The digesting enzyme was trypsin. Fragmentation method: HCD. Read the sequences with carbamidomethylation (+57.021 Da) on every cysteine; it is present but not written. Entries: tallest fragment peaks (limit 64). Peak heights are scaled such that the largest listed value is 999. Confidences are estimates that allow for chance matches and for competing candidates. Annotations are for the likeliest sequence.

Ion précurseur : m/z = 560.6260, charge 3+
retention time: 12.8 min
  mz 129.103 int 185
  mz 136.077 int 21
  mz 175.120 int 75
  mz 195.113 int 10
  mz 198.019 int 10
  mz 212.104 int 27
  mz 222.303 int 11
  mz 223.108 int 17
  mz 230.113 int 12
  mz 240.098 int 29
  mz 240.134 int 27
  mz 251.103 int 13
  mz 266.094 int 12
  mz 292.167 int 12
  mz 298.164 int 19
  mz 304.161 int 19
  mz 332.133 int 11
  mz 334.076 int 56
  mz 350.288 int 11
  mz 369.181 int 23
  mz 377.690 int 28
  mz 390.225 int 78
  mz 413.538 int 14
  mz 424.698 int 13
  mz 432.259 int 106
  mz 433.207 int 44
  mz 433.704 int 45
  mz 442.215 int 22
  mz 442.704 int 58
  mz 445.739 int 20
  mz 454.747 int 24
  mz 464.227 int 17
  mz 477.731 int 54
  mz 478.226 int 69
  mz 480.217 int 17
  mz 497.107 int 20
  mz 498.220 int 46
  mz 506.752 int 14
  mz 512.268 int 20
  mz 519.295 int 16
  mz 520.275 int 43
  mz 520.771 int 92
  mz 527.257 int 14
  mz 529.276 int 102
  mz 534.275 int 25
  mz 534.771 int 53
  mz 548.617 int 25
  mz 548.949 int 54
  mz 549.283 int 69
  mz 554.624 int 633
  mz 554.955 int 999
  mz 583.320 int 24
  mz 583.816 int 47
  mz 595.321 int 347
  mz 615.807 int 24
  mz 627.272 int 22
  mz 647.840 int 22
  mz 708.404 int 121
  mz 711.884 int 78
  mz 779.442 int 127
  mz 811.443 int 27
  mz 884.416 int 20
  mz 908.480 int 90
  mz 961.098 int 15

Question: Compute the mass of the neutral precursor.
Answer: Mass (neutral) 1678.856 Da, computed as (m/z − 1.00728) × 3.

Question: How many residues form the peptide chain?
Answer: 13 residues.

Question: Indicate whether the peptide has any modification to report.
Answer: No, there is none to report.

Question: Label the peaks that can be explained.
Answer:
- 175.120: y1+ +R
- 304.161: y2+ +E
- 432.259: y3+ +K
- 595.321: y4+ +Y
- 298.164: y4++
- 708.404: y5+ +I
- 779.442: y6+ +A
- 390.225: y6++
- 908.480: y7+ +E
- 454.747: y7++
- 583.320: y9++ +EK
- 647.840: y10++ +E
- 711.884: y11++ +K
- 445.739: y7-H2O++
- 240.098: b2-H2O+
- 369.181: b3-NH3+
- 498.220: b4-NH3+
- 377.690: b6-H2O++
- 442.215: b7-H2O++
- 442.704: b7-NH3++
- 477.731: b8-H2O++
- 478.226: b8-NH3++
- 534.275: b9-H2O++
- 534.771: b9-NH3++
- 615.807: b10-H2O++
- 230.113: a2+
- 554.624: p-H2O+++
- 554.955: p-NH3+++
- 292.167: int(YK)
- 136.077: imm Y

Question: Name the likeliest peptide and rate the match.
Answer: {"QEKEEKEAIYKER": 0.99}

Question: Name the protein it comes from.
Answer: ATP-dependent DNA/RNA helicase DHX36 (DHX36, Q9H2U1), residues 430 to 442.

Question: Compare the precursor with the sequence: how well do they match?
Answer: The deviation from the calculated m/z of 560.6248 is +2.1 ppm.

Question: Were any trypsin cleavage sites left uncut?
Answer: missed=3; after K3, K6 and K11.

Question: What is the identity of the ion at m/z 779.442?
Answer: m/z: 779.442 | Ion: y6+ | Description: the last 6 residues (AIYKER), charge 1+